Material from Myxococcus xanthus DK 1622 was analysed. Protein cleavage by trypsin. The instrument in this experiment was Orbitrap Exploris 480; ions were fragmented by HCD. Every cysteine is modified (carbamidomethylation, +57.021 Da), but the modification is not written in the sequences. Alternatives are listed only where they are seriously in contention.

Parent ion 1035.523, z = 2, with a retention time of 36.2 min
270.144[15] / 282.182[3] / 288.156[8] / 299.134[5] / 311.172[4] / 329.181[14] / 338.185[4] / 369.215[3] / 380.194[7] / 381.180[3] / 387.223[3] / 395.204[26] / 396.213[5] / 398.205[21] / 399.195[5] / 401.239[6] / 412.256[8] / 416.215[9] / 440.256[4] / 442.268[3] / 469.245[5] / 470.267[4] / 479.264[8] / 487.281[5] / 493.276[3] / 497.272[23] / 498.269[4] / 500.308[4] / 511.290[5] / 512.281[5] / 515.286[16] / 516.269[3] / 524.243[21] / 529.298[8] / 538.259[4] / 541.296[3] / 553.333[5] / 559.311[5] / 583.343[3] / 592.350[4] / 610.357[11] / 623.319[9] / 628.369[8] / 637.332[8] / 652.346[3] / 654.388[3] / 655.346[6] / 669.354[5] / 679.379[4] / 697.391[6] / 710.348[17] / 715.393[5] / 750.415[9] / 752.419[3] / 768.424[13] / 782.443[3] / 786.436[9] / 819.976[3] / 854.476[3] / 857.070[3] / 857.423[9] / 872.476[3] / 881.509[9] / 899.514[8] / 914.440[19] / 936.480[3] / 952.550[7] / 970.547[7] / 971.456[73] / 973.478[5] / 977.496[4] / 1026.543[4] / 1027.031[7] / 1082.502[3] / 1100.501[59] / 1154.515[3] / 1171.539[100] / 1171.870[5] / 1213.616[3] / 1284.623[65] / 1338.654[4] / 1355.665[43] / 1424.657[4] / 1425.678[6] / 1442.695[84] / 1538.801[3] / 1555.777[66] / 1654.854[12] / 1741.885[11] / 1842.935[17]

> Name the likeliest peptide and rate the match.
* VQTSVLSALAEGGFSVEGYR 0.90

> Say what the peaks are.
int TSV-H2O = 270.144 | int TSV = 288.156 | b3-H2O = 311.172 | b3 = 329.181 | y2 = 338.185 | int SVLS = 387.223 | y3 = 395.204 | b4-H2O = 398.205 | b4-NH3 = 399.195 | int TSVL = 401.239 | b4 = 416.215 | b5-H2O = 497.272 | b5 = 515.286 | y4 = 524.243 | b6-H2O = 610.357 | y5 = 623.319 | b6 = 628.369 | b7-H2O = 697.391 | y6 = 710.348 | b7 = 715.393 | b8-H2O = 768.424 | b8 = 786.436 | y7 = 857.423 | b9-H2O = 881.509 | b9 = 899.514 | y8 = 914.440 | b10-H2O = 952.550 | b10 = 970.547 | y9 = 971.456 | y19-NH3^2 = 977.496 | precursor-H2O^2 = 1026.543 | precursor-NH3^2 = 1027.031 | y10-H2O = 1082.502 | y10 = 1100.501 | y11-NH3 = 1154.515 | y11 = 1171.539 | y12 = 1284.623 | y13-NH3 = 1338.654 | y13 = 1355.665 | y14-H2O = 1424.657 | y14-NH3 = 1425.678 | y14 = 1442.695 | y15 = 1555.777 | y16 = 1654.854 | y17 = 1741.885 | y18 = 1842.935